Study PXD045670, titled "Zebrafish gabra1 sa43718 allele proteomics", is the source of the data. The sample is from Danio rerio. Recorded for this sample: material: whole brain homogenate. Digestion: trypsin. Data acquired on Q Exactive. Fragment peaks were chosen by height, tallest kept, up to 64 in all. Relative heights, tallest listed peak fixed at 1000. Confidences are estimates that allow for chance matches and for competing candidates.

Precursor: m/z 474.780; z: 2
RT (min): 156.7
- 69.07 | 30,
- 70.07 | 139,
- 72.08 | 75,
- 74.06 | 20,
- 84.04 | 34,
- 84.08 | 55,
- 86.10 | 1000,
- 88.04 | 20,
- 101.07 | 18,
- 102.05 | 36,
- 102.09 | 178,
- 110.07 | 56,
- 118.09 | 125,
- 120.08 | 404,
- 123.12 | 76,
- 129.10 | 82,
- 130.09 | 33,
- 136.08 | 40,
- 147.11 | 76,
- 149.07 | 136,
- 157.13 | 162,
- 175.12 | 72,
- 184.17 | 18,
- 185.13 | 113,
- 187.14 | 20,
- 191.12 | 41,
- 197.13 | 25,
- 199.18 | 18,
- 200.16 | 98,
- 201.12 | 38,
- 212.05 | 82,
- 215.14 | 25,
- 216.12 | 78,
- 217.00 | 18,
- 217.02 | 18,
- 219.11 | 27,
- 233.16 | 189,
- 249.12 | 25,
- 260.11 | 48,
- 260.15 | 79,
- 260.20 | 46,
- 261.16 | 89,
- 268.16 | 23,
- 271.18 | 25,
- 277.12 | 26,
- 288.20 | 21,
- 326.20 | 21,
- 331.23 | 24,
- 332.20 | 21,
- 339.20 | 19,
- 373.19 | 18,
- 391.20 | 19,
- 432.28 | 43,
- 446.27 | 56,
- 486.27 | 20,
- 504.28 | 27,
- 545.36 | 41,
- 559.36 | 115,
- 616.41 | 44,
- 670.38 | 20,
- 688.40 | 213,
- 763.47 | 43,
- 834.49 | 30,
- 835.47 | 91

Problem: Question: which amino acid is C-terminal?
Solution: R, arginine.

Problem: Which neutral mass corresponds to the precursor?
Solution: The calculation (m/z − 1.00728) × 2 returns 947.545 Da.

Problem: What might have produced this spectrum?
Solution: IFELSALR
Reliability: 99%
Alternative assignments: none

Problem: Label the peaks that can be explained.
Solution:
mz,ion
175.12,y1
288.20,y2
446.27,y4
559.36,y5
688.40,y6
835.47,y7
261.16,b2
271.18,y2-17
670.38,y6-18
233.16,a2
201.12,internal-LS
249.12,internal-FE-28
277.12,internal-FE
84.04,E-18 immonium
86.10,L/I immonium
102.05,E immonium
120.08,F immonium
Probable second peptide in the scan: IAFAITAIK, charge 2, m/z 474.30; its peaks: y1 147.11, b2 185.13, y2 260.20, y3 331.23, b3 332.20, y4 432.28, y5 545.36, y6 616.41, y7 763.47